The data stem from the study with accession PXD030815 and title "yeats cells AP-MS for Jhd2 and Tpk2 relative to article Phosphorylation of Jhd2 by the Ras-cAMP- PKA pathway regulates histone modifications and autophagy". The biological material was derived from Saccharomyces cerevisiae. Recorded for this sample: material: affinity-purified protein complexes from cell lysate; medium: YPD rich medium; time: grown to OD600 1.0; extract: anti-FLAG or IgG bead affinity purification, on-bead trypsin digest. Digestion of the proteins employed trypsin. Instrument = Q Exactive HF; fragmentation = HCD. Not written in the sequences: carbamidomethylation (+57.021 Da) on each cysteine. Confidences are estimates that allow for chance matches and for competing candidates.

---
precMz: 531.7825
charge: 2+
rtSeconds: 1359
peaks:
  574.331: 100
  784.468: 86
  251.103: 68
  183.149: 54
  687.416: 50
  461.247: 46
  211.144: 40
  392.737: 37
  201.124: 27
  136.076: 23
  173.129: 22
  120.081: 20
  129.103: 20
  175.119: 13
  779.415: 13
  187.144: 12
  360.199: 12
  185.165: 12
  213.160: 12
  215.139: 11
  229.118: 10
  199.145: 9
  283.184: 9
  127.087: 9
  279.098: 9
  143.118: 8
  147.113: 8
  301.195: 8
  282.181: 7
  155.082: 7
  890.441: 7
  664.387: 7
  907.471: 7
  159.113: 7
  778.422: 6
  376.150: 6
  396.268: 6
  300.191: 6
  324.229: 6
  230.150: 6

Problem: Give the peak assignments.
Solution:
immonium Y	136.076
y(1)	175.119
int(PL-CO)	183.149
int(LT-CO)	187.144
int(PL)	211.144
int(LT)	215.139
a(2)	251.103
b(2)	279.098
int(PLL)	324.229
y(3)	360.199
b(3)	376.150
y(7)++	392.737
y(4)	461.247
y(5)	574.331
y(6)	687.416
y(7)	784.468

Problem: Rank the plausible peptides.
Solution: DYPLLTGQR, confident